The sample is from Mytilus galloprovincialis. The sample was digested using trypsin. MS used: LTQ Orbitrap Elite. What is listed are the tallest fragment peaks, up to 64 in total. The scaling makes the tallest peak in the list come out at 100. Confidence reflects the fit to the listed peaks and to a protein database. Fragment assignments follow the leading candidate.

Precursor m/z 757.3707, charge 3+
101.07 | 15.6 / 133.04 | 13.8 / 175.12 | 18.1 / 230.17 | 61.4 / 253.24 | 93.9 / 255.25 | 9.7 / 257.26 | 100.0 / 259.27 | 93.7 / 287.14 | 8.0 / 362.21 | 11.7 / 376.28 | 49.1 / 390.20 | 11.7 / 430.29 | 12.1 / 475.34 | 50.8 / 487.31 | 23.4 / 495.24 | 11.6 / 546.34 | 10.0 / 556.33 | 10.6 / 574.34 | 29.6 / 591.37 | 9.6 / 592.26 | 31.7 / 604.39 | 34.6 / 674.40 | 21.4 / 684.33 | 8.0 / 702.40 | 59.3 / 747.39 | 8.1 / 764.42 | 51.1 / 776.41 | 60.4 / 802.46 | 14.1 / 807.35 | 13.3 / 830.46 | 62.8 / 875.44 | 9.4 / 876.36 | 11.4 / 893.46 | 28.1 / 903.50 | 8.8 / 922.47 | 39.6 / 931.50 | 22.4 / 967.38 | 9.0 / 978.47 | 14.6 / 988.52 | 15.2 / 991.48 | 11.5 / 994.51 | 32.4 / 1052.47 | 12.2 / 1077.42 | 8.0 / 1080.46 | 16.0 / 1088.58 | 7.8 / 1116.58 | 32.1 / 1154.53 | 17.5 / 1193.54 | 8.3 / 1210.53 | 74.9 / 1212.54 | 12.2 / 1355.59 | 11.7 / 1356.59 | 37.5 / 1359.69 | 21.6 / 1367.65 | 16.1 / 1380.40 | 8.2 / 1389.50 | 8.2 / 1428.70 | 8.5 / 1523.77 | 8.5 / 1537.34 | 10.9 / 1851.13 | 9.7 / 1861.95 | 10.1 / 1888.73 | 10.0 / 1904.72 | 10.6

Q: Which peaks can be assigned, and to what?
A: b6+ 830.46, whole tag 230.17, b5+ 702.40, y4+ 764.42, y2+ 475.34, y1+ 376.28, y3+ 604.39, y6+ 994.51, b9+ 1116.58, b4+ 574.34, y5+ 893.46, b3+ 487.31, b7+ 931.50, a5+ 674.40, y7+ 1154.53, immonium Q 101.07, b8+ 988.52, a6+ 802.46, immonium C(cam) 133.04, b2+ 430.29, b4-H2O+ 556.33, a4+ 546.34, y5-H2O+ 875.44, y4-NH3+ 747.39, internal QTG 287.14

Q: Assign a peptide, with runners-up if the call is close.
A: (+229.16)-LSGSQQTGQC(+57.02)TEC(+57.02)EVK(+229.16) [fairly confident, 90%]